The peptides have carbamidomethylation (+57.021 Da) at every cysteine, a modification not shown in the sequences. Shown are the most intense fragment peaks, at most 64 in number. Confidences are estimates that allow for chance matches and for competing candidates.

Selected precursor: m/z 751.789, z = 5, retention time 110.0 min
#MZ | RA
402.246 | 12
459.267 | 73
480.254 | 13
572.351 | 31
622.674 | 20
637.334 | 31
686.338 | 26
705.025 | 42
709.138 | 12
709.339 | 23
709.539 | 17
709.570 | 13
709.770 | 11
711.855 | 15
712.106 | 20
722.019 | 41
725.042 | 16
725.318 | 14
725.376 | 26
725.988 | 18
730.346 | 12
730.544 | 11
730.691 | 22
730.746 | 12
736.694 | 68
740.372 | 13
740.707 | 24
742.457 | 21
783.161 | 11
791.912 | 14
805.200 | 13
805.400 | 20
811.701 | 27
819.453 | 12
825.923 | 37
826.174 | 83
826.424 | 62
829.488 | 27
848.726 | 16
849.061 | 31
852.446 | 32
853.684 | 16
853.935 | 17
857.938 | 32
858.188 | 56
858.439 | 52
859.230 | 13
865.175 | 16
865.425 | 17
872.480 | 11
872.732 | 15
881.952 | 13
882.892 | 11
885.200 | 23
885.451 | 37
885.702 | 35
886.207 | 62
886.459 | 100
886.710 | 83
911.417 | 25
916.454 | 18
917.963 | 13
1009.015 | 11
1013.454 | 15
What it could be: {"VNLQGDIVDRGSTNLGVNQAGFTLHSAVYAARPDAK": "tentative"}
Ions assigned: 852.45 y16++, 1009.02 y19++ +NQA, 725.04 y21+++ +GV, 791.91 b15++, 917.96 b18-H2O++, 725.38 y21+++ 13C

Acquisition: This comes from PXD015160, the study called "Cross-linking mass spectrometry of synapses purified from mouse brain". Sample: Mus musculus. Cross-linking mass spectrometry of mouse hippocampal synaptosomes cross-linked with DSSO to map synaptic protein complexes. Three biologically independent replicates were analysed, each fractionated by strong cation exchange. The sample: material: hippocampal synaptosomes; treatment: DSSO cross-linking. Proteins were proteolysed with trypsin. Fragmentation: CID; instrument: LTQ Orbitrap.